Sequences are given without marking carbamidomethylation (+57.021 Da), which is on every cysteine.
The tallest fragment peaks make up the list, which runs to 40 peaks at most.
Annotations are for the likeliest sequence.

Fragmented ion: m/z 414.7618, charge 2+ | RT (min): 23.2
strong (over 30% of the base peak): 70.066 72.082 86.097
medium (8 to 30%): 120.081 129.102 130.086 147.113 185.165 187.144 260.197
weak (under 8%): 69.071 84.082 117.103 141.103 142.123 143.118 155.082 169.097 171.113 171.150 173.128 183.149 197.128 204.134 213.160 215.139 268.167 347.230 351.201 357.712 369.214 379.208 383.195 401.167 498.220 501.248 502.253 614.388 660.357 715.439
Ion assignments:
| m/z | ion |
|---|---|
| 86.097 | imm. L/I |
| 70.066 | imm. P |
| 72.082 | imm. V |
| 147.113 | y1 |
| 129.102 | y1-H2O |
| 187.144 | a2 |
| 130.086 | y1-NH3 |
| 155.082 | internal GP |
| 614.388 | y6 |
| 84.082 | imm. K-NH3 |
| 347.230 | y3 |
| 215.139 | b2 |
| 715.439 | y7 |
| 369.214 | b4 |
| 351.201 | b4-H2O |
| 197.128 | b2-H2O |
| 268.167 | internal GPI |
What it could be:
#1 ITGPITVK (99%)
Mods: none; Molecular formula: C38H69N9O11; Calculated monoisotopic mass: 827.5117 Da; Mass error: -3.1 ppm; Order taken from the database: G3-P4, T6-V7

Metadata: Organism: Felis catus. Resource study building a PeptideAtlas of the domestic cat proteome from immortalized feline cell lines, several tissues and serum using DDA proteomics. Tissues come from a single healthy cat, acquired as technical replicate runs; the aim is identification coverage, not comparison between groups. Conditions of this sample: material: brain tissue; health: healthy. Digestion of the proteins employed trypsin. The fragmentation method was HCD, and the measurements were made on Q Exactive HF.